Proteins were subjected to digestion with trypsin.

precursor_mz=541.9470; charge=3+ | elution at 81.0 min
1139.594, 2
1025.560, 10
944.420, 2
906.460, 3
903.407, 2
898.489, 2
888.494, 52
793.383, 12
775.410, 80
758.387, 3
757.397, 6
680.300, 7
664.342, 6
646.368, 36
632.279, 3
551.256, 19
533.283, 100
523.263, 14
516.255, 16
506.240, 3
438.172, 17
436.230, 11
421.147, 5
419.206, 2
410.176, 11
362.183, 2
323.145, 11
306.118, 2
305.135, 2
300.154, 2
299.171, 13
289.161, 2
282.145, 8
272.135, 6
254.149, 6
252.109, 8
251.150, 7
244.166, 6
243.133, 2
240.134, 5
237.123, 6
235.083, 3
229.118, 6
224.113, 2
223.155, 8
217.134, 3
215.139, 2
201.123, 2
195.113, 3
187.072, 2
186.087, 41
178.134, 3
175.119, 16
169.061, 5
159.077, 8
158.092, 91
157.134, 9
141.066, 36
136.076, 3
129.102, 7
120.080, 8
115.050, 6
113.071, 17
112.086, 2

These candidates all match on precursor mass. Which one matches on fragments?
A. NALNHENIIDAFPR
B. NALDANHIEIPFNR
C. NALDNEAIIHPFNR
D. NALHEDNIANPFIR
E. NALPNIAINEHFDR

Option B: NALDANHIEIPFNR.

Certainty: very high
Peaks accounted for: 112.09 [Imm-R-NH3]; 120.08 [Imm-F]; 158.09 [a2]; 159.08 [internal DA-CO]; 169.06 [b2-NH3]; 175.12 [y1]; 186.09 [b2]; 187.07 [internal DA]; 201.12 [internal LD-CO]; 215.14 [internal IE-CO]; 223.16 [internal HI-CO]; 224.11 [internal NH-CO]; 229.12 [internal LD]; 243.13 [internal IE]; 251.15 [internal HI]; 252.11 [internal NH]; 272.14 [y2-NH3]; 282.15 [b3-NH3]; 289.16 [y2]; 299.17 [b3]; 300.15 [internal ALD]; 323.15 [internal ANH]; 419.21 [y3-NH3]; 436.23 [y3]; 438.17 [internal DANH]; 516.26 [y4-NH3]; 533.28 [y4]; 646.37 [y5]; 757.40 [y6-H2O]; 758.39 [y6-NH3]; 775.41 [y6]; 888.49 [y7]; 1025.56 [y8]; 1139.59 [y9]